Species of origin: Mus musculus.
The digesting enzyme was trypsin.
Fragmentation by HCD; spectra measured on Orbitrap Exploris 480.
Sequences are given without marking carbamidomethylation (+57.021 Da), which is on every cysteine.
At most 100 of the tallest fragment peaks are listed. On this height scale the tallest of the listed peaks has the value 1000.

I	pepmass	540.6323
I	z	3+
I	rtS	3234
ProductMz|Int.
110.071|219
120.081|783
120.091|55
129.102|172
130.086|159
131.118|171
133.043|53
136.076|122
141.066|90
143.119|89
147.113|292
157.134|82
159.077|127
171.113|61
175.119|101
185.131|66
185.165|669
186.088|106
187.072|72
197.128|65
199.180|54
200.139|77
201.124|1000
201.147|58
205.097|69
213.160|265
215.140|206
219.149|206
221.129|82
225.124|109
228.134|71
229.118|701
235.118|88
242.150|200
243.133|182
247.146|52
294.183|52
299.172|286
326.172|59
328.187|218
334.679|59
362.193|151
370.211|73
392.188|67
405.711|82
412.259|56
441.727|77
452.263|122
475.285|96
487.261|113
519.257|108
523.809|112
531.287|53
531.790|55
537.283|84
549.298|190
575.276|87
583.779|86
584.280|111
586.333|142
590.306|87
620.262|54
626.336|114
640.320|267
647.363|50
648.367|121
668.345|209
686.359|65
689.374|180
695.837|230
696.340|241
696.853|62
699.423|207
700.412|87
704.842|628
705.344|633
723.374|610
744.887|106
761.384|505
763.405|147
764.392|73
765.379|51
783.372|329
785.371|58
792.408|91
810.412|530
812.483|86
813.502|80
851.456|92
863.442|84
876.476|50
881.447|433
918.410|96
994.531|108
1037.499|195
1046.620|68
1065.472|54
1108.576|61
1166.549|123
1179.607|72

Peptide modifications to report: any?
No.

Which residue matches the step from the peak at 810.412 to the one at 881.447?
Subtraction gives 71.035, which matches the residue mass of alanine (A) (71.037).

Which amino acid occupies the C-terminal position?
Lysine (K)

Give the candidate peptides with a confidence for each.
DLVLANLASPSSPAHK 0.99

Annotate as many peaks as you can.
a2 201.124; b2 229.118; y7 723.374; y8 810.412; y9 881.447; y1 147.113; int(LAN) 299.172; Imm-H 110.071; b3 328.187; y1-18 129.102; y1-17 130.086; y7^2 362.193; y4 452.263; y10 994.531; y8-18 792.408; y12^2 590.306; y9-18 863.442; y8^2 405.711; int(ANLA) 370.211; y12 1179.607; y11 1108.576; int(LANL) 412.259

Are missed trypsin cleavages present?
Missed sites: 0.

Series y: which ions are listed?
y1, y4, y7, y8, y9, y10, y11 and y12.